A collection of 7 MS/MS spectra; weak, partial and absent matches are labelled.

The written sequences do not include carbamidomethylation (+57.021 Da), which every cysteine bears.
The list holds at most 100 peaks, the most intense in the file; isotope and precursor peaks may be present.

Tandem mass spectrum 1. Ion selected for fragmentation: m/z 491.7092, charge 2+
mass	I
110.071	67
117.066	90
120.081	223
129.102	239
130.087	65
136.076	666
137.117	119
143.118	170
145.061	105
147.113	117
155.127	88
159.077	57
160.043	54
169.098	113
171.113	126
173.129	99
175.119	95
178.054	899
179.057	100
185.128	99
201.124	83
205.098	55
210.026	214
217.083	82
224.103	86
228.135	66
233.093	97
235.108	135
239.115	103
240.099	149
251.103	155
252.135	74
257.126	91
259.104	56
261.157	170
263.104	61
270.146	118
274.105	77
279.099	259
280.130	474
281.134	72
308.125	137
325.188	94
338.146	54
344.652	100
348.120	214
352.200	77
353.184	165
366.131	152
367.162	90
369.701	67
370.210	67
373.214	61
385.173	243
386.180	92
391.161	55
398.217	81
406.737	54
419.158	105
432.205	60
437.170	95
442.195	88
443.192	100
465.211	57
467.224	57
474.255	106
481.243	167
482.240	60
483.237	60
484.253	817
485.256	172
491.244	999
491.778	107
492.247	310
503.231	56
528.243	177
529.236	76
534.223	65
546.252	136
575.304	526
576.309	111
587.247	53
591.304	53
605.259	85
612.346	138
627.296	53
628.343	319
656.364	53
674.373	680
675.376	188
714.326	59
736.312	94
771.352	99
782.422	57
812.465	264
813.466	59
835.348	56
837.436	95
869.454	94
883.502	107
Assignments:
185.128 → y(1) +R[Label:13C(6)15N(4)]
503.231 → y(4) +NM[Oxidation]G
835.348 → y(8)
205.098 → b(2) +FG
325.188 → y(3)-64
714.326 → y(7)-64
120.081 → F immonium
Shortlist:
* FGSGMNM[Oxidation]GR[Label:13C(6)15N(4)] | 0.25
* FGSGM[Oxidation]NMGR[Label:13C(6)15N(4)] | 0.05
* none of these | 0.70
Too few site-determining ions to place the modification firmly.

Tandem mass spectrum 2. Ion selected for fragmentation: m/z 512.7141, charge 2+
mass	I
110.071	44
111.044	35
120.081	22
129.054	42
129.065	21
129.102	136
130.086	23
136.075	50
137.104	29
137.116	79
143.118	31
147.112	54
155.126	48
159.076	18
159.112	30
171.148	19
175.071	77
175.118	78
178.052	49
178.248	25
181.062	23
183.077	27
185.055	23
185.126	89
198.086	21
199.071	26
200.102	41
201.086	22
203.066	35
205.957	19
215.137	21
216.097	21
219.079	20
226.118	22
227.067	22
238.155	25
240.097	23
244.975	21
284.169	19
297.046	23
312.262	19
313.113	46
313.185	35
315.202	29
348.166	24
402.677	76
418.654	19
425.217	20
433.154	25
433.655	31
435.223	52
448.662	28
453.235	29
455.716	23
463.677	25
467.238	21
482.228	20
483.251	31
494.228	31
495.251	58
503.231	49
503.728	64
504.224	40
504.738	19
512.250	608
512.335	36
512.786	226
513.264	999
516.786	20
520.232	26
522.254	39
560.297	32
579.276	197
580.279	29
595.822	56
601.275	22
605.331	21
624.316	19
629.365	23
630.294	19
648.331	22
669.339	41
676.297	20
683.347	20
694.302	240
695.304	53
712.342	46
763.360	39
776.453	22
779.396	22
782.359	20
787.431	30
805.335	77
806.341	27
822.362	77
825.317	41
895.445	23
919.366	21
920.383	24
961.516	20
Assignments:
185.126 → y(1) +R[Label:13C(6)15N(4)]
435.223 → y(3) +SY
522.254 → y(4) +S
579.276 → y(5) +G
694.302 → y(6) +D
822.362 → y(7) +Q
203.066 → b(2) +DS
676.297 → y(6)-18
805.335 → y(7)-17
402.677 → y(7)-18^2+
185.055 → b(2)-18
313.113 → b(3)-18
175.071 → a(2)
136.075 → Y immonium
580.279 → y(5) isotope
695.304 → y(6) isotope
806.341 → y(7)-17 isotope
Shortlist:
* DSQDGSSYR[Label:13C(6)15N(4)] | 0.99
Elemental formula: C33[13C]6H59N9[15N]4O19
Share of listed intensity explained: 22%
Bonds covered: 6 of 8
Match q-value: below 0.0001
Protein: LIM and SH3 domain protein 1 (LASP1, Q14847)
Protein's organism: Homo sapiens

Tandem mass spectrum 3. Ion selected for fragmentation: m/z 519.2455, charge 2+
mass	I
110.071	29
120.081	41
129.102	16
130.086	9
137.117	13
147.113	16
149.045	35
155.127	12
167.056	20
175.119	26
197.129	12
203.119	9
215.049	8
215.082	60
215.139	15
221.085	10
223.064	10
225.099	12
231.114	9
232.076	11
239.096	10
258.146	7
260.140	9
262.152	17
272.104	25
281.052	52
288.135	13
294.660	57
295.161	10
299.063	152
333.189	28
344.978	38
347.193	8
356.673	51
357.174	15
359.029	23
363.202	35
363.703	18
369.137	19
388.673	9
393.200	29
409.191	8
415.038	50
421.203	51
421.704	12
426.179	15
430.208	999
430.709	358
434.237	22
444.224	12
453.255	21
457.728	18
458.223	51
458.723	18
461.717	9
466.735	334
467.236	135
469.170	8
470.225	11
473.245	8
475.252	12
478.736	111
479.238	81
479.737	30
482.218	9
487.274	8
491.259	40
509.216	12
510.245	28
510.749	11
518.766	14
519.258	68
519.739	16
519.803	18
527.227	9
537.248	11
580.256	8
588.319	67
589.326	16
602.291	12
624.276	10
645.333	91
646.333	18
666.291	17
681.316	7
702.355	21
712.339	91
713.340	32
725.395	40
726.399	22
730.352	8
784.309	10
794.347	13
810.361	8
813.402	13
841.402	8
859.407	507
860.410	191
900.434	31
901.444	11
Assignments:
155.127 → y(1) +K[Label:13C(6)15N(2)]
813.402 → y(7)
900.434 → y(8) +S
225.099 → b(2) +HS
624.276 → b(6)
784.309 → b(7) +C
137.117 → y(1)-18
510.245 → precursor-18^2+
110.071 → H immonium
510.749 → precursor-18^2+ isotope
901.444 → y(8) isotope
Shortlist:
* HSDGNLCVK[Label:13C(6)15N(2)] | 0.20
* ELQEQM[Oxidation]SR isolated at M+1 | 0.15
* none of these | 0.65
The evidence is split between these peptides.

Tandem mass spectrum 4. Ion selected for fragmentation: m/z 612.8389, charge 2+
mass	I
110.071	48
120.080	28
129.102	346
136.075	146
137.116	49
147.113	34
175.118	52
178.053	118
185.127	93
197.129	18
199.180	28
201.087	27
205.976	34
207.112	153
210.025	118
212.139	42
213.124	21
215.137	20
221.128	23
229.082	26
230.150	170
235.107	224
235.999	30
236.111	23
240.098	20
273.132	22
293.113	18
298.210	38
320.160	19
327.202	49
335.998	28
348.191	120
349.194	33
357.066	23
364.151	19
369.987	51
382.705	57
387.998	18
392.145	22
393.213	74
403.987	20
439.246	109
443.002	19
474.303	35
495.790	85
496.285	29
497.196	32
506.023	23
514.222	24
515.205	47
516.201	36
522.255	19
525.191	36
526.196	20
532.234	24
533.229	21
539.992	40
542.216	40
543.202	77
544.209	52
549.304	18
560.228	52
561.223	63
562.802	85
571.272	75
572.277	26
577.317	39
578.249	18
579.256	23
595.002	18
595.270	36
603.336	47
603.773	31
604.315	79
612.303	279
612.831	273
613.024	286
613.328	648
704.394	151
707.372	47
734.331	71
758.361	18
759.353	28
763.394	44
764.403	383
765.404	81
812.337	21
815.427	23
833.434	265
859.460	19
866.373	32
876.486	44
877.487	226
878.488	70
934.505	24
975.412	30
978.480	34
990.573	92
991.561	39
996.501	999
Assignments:
185.127 → y(1) +R[Label:13C(6)15N(4)]
327.202 → y(3) +AA
571.272 → y(5) +ED
764.403 → y(7) +GK[Label:13C(6)15N(2)]
382.705 → y(7)^2+
877.487 → y(8) +L
439.246 → y(8)^2+
990.573 → y(9) +L
495.790 → y(9)^2+
577.317 → y(10)^2+ +Y
235.107 → b(2) +AY
348.191 → b(3) +L
207.112 → a(2)
136.075 → Y immonium
236.111 → b(2) isotope
349.194 → b(3) isotope
572.277 → y(5) isotope
765.404 → y(7) isotope
878.488 → y(8) isotope
Shortlist:
* AYLLGK[Label:13C(6)15N(2)]EDAAR[Label:13C(6)15N(4)] | 0.99
Elemental formula: C41[13C]12H87N9[15N]6O17
Share of listed intensity explained: 26%
Bonds covered: 7 of 10
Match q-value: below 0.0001
Protein: Sequestosome-1 (SQSTM1, Q13501)
Protein's organism: Homo sapiens

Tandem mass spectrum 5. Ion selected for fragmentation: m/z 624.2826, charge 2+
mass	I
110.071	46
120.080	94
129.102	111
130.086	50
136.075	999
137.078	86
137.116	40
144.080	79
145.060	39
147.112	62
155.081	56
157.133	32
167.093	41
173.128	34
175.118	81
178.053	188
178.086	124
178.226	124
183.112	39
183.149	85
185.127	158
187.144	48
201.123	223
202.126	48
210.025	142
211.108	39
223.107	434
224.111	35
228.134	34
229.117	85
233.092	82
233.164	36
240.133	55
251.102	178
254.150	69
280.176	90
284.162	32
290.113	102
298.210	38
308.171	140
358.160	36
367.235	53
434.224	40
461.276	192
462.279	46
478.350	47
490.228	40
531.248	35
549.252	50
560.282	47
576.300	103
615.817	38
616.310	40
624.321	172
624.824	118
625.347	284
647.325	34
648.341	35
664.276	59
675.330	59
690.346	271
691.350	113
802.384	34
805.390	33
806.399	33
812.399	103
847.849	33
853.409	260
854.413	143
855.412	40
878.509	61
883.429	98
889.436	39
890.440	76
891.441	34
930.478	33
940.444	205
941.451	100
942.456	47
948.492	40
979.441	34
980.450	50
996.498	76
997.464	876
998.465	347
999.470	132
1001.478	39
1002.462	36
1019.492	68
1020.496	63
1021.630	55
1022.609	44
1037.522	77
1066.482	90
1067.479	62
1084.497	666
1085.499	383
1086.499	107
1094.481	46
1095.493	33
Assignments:
185.127 → y(1) +R[Label:13C(6)15N(4)]
298.210 → y(2) +L
461.276 → y(3) +Y
576.300 → y(4) +D
690.346 → y(5) +N
853.409 → y(6) +Y
940.444 → y(7) +S
997.464 → y(8) +G
1084.497 → y(9) +S
251.102 → b(2) +YS
979.441 → y(8)-18
980.450 → y(8)-17
490.228 → y(8)-18^2+
1066.482 → y(9)-18
233.092 → b(2)-18
290.113 → b(3)-18
223.107 → a(2)
145.060 → int. SG
136.075 → Y immonium
137.078 → Y immonium isotope
224.111 → a(2) isotope
462.279 → y(3) isotope
691.350 → y(5) isotope
854.413 → y(6) isotope
855.412 → y(6) 2nd isotope
941.451 → y(7) isotope
942.456 → y(7) 2nd isotope
998.465 → y(8) isotope
999.470 → y(8) 2nd isotope
1067.479 → y(9)-18 isotope
1085.499 → y(9) isotope
1086.499 → y(9) 2nd isotope
Shortlist:
* YSGSYNDYLR[Label:13C(6)15N(4)] | 0.99
Elemental formula: C49[13C]6H76N10[15N]4O19
Share of listed intensity explained: 58%
Bonds covered: 9 of 9
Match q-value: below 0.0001
Protein: RNA-binding protein 14 (RBM14, Q96PK6)
Protein's organism: Homo sapiens

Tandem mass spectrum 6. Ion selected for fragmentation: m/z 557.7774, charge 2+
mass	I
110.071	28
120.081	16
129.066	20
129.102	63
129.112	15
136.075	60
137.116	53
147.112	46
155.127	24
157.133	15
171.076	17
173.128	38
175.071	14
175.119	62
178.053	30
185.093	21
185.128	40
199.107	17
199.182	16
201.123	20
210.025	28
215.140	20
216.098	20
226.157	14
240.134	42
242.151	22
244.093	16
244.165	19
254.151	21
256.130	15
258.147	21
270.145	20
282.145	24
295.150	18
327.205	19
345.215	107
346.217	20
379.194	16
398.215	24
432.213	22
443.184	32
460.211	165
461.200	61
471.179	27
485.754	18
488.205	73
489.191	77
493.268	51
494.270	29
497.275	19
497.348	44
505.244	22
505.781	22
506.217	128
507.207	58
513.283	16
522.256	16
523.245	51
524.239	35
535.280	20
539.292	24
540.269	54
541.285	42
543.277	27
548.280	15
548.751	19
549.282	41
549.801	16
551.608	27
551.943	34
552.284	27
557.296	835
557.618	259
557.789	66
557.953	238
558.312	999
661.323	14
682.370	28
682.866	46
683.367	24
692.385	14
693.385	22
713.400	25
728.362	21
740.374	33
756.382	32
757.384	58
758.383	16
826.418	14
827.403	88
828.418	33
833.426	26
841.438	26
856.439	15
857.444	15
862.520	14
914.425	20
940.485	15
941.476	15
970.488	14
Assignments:
155.127 → y(1) +K[Label:13C(6)15N(2)]
398.215 → y(3) +NE
497.275 → y(4) +V
740.374 → y(6) +NE
827.403 → y(7) +S
940.485 → y(8) +L
175.071 → b(2) +SS
137.116 → y(1)-18
270.145 → b(3)-18
Shortlist:
* SSLSNEVNEK[Label:13C(6)15N(2)] | 0.80
* none of these | 0.20

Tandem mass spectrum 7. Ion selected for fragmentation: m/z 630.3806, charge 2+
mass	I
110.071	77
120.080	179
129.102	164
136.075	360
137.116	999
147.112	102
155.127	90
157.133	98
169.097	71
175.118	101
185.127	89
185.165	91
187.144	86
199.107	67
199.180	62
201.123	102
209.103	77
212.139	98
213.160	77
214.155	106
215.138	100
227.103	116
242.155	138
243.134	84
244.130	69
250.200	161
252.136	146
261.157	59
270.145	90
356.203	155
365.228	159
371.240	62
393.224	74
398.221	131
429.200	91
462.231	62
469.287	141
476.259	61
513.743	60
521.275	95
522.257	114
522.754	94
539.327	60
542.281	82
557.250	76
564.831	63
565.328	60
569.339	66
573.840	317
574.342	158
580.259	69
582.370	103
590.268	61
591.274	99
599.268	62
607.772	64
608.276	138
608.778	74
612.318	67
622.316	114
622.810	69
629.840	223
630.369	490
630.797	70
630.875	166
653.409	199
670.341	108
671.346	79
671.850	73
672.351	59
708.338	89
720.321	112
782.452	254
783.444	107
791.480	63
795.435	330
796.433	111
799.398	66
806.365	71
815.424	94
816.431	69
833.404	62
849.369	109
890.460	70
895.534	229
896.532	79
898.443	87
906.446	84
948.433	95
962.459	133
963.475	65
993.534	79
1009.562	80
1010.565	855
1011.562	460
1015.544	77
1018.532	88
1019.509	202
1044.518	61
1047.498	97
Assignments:
155.127 → y(1) +K[Label:13C(6)15N(2)]
356.203 → y(3) +NS
469.287 → y(4) +L
582.370 → y(5) +L
653.409 → y(6) +A
782.452 → y(7) +E
895.534 → y(8) +L
1010.565 → y(9) +D
573.840 → y(10)^2+ +K[Label:13C(6)15N(2)]
250.200 → b(2) +LK[Label:13C(6)15N(2)]
365.228 → b(3) +D
791.480 → b(7)
137.116 → y(1)-18
993.534 → y(9)-17
564.831 → y(10)-18^2+
429.200 → int. DLEA
565.328 → y(10)-18^2+ isotope
574.342 → y(10)^2+ isotope
896.532 → y(8) isotope
1011.562 → y(9) isotope
Shortlist:
* LK[Label:13C(6)15N(2)]DLEALLNSK[Label:13C(6)15N(2)] | 0.99
Elemental formula: C43[13C]12H98N10[15N]4O18
Share of listed intensity explained: 36%
Bonds covered: 9 of 10
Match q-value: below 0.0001
Protein: Prelamin-A/C (LMNA, P02545)
Protein's organism: Homo sapiens

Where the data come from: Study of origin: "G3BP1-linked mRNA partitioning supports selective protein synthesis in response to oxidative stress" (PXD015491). Sample from Homo sapiens. Sample details: strain: PC-3; material: cells; extract: streptavidin pull-down of APEX-biotinylated proteins; silac mix: light empty-vector APEX control and heavy APEX-G3BP1. Proteolysis was carried out with trypsin. Precursors were fragmented using HCD; instrument: Orbitrap Fusion Lumos.